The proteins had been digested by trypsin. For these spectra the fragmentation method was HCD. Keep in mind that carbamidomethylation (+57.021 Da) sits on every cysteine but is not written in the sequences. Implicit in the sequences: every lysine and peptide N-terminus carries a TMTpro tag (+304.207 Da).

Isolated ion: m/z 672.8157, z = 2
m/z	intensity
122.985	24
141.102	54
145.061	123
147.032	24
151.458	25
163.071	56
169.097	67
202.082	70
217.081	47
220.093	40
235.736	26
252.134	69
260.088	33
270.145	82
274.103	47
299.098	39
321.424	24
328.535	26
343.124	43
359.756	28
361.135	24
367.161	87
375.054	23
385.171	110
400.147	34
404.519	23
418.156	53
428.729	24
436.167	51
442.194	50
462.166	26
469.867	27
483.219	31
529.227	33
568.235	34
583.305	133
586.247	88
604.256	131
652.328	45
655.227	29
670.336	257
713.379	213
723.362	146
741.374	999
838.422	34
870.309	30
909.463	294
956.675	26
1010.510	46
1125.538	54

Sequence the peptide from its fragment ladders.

The precursor appears at m/z 672.8157 with charge 2+; its neutral mass is 1343.617 Da.

The y series is read from the C-terminus and starts from water plus a proton (19.018):
y2 163.071: +144.053 = possibly G + S
y3 220.093: +57.022 = G
y5 436.167: +216.074 = possibly D + T, or E + S
y7 604.256: +168.089 = possibly A + P
Delta mass, final y ion to intact peptide (MH+): 740.37 = a gap (residues unknown)

The b ions, taken from the N-terminus, build up from a proton (1.007):
b2 583.305: +582.298 = possibly D + Y, or F + M, or M + M(+15.99), after taking off the terminal +304.21
b3 670.336: +87.031 = S
b4 741.374: +71.038 = A
b5 838.422: +97.048 = P
b6 909.463: +71.041 = A
b7 1010.510: +101.047 = T
b8 1125.538: +115.028 = D
Mass difference, last b ion to MH+ minus H2O: 201.08 = possibly N + S

Combined: [582.298 Da]SAPATDG[144.053 Da]. These steps give only the mass of each gap.

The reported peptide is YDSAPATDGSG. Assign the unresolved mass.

582.298: [TMTpro]-YD, 582.297 by calculation
144.053: SG, 144.053 by calculation
The peptide's calculated mass is 1343.617 Da.

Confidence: high, 99%
Assignments: {"AP-CO internal": 141.102, "y2-H2O": 145.061, "y2": 163.071, "AP internal": 169.097, "y3-H2O": 202.082, "TD internal": 217.081, "y3": 220.093, "PAT-H2O internal": 252.134, "DGS internal": 260.088, "PAT internal": 270.145, "DSA internal": 274.103, "TDGS internal": 361.135, "PATD internal": 385.171, "y5-H2O": 418.156, "y5": 436.167, "PATDG internal": 442.194, "PATDGS internal": 529.227, "b2": 583.305, "y7-H2O": 586.247, "y7": 604.256, "b3-H2O": 652.328, "b3": 670.336, "a4": 713.379, "b4-H2O": 723.362, "b4": 741.374, "b5": 838.422, "b6": 909.463, "b7": 1010.510, "b8": 1125.538}